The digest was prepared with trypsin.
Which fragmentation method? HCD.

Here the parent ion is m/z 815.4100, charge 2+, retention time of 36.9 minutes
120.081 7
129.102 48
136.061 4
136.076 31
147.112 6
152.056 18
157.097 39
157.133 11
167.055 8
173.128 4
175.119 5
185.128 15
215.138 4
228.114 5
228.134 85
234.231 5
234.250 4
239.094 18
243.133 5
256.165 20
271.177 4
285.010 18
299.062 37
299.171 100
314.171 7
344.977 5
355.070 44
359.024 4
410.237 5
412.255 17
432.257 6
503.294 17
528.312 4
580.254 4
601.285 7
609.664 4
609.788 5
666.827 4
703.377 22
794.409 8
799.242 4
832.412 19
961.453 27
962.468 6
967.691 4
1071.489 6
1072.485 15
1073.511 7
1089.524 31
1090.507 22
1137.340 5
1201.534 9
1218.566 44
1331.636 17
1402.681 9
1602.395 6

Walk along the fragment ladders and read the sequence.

With a charge of 2+, the precursor at m/z 815.4100 amounts to 1628.805 Da as a neutral molecule.

Beginning at water plus a proton (19.018), read the y ions from the C-terminus:
y1 147.112: +128.094 = K
y3 432.257: +285.145 = perhaps E + R, or V + W (order unknown)
y4 503.294: +71.037 = A
y6 703.377: +200.083 = perhaps A + E (order unknown)
y7 832.412: +129.035 = E
y8 961.453: +129.041 = E
y9 1089.524: +128.071 = Q
y10 1218.566: +129.042 = E
y11 1331.636: +113.070 = L/I
y12 1402.681: +71.045 = A
Remaining mass between the last y ion and MH+: 227.13 = perhaps A + R, or L/I + N, or Q + V (order unknown)

b ions read from the N-terminal end; the starting point is a proton (1.007):
b(n) 157.097: +156.090 = perhaps R, or G + V (order unknown)
b(n) 228.134: +71.037 = A
b(n) 299.171: +71.037 = A
b(n) 412.255: +113.084 = L/I

These singly charged ions give only part of the sequence: <156.090>AALEQEE<200.083>A<285.145>K. Mass does not tell L from I, so L stands for either.

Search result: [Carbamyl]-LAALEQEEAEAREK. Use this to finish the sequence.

156.090: [Carbamyl]-L, 156.090 by calculation
200.083: AE, 200.080 by calculation
285.145: RE, 285.144 by calculation
Whole peptide: calculated 1628.801 Da, measured 1628.805.

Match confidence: 0.99
Interpreted peaks:
a1 129.102
y1 147.112
b1 157.097
int. AL-CO 157.133
int. AL 185.128
int. LE-CO 215.138
b2 228.134
int. LE 243.133
int. AAL 256.165
a3 271.177
b3 299.171
int. ALE 314.171
b4 412.255
y3 432.257
y4 503.294
y10++ 609.788
y6 703.377
y7 832.412
y8 961.453
y9-H2O 1071.489
y9-NH3 1072.485
y9 1089.524
y10-NH3 1201.534
y10 1218.566
y11 1331.636
y12 1402.681